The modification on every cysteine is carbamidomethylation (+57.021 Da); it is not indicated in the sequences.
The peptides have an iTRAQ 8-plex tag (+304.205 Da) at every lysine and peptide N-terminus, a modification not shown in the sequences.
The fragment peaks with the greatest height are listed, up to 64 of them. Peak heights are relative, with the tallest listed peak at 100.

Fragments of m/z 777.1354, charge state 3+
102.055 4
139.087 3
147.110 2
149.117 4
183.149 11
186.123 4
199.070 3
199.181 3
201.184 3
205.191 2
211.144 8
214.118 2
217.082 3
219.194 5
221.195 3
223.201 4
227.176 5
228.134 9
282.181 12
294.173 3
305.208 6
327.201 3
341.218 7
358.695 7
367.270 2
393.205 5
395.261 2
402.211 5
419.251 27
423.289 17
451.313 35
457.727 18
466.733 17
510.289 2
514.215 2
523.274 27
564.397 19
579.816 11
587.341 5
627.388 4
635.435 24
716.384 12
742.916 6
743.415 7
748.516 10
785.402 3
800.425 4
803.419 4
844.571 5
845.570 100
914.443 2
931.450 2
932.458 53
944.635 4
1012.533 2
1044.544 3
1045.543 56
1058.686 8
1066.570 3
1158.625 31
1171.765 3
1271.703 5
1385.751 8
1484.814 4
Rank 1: NPAESEIIINVPLAIK
Confidence in the match: 0.99
Lower-ranked matches: none in contention
PTMs: only the fixed ones
Calculated monoisotopic mass: 2328.3878 Da
Precursor error: -1.5 ppm
Explained intensity: 76%
Backbone bonds with an ion: 14 of 15
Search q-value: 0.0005
Order not fixed by the main ion series: P2-A3
Peak annotations: 845.570: y5 | 1045.543: b7 | 932.458: b6 | 451.313: y1 | 1158.625: b8 | 419.251: b1 | 635.435: y3 | 564.397: y2 | 423.289: y5++ | 716.384: b4 | 282.181: internal-PLA | 183.149: internal-PL-CO | 748.516: y4 | 228.134: internal-IN | 1385.751: b10 | 211.144: internal-PL | 1058.686: y7 | 341.218: internal-IIN | 305.208: tag ion | 1271.703: b9 | 587.341: b3 | 227.176: internal-II | 944.635: y6 | 803.419: b5 | 1484.814: b11 | 102.055: E immonium | 186.123: internal-NV-CO | 785.402: b5-H2O | 199.181: internal-II-CO | 199.070: internal-ES-H2O | 217.082: internal-ES | 327.201: internal-INV | 1171.765: y8 | 395.261: internal-PLAI | 914.443: b6-H2O | 214.118: internal-NV

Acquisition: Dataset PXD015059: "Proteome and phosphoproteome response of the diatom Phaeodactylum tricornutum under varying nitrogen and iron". Organism: Phaeodactylum tricornutum. Experimental condition: material: cells. The peptides result from digestion with trypsin. Spectra from LTQ Orbitrap Velos.